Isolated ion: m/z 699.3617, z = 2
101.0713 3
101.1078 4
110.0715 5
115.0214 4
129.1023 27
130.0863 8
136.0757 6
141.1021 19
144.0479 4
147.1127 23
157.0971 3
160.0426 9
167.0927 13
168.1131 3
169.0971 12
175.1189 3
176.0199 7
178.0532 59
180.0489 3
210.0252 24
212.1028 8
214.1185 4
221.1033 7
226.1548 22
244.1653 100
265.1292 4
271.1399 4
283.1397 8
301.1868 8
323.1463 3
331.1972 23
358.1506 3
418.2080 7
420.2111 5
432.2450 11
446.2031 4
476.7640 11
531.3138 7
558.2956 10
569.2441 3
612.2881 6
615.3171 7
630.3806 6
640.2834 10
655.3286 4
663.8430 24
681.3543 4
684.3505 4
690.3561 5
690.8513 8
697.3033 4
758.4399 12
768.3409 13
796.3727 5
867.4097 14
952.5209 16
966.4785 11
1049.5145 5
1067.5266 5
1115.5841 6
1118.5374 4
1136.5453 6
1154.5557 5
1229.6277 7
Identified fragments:
  147.1127 y(1)
  244.1653 y(2)
  331.1972 y(3)
  432.2450 y(4)
  531.3138 y(5)
  630.3806 y(6)
  758.4399 y(7)
  952.5209 y(8)
  476.7640 y(8)++
  1115.5841 y(9)
  558.2956 y(9)++
  1229.6277 y(10)
  615.3171 y(10)++
  663.8430 y(11)++
  169.0971 b(2)
  283.1397 b(3)
  446.2031 b(4)
  640.2834 b(5)
  768.3409 b(6)
  867.4097 b(7)
  966.4785 b(8)
  1067.5266 b(9)
  1154.5557 b(10)
  129.1023 y(1)-H2O
  130.0863 y(1)-NH3
  226.1548 y(2)-H2O
  655.3286 y(11)-NH3++
  265.1292 b(3)-H2O
  1049.5145 b(9)-H2O
  1136.5453 b(10)-H2O
  141.1021 a(2)
  418.2080 a(4)
  612.2881 a(5)
  690.3561 prec-H2O++
  690.8513 prec-NH3++
  212.1028 int. PN
  323.1463 int. H[Carbamidomethyl]Q
  358.1506 int. YH[Carbamidomethyl]
  569.2441 int. PNYH[Carbamidomethyl]
  697.3033 int. PNYH[Carbamidomethyl]Q
  796.3727 int. PNYH[Carbamidomethyl]QV
  101.0713 imm Q
  101.1078 imm K
  110.0715 imm H
  136.0757 imm Y
Best hit: APNYH[Carbamidomethyl]QVVTSPK (confidence 90%)
Mods: carbamidomethylation on H5
Chemical formula: C62H96N18O19
Precursor error: -0.8 ppm
Intensity explained: 75%
Cleavages seen: 11 of 11
Neutral mass: 1396.709 Da

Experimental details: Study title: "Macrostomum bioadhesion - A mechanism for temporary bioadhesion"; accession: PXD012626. The sample originates from Macrostomum lignano. Sample details: strain: DV1; material: adhesive footprints. The proteins were cleaved with trypsin. Which instrument and fragmentation? Q Exactive and HCD.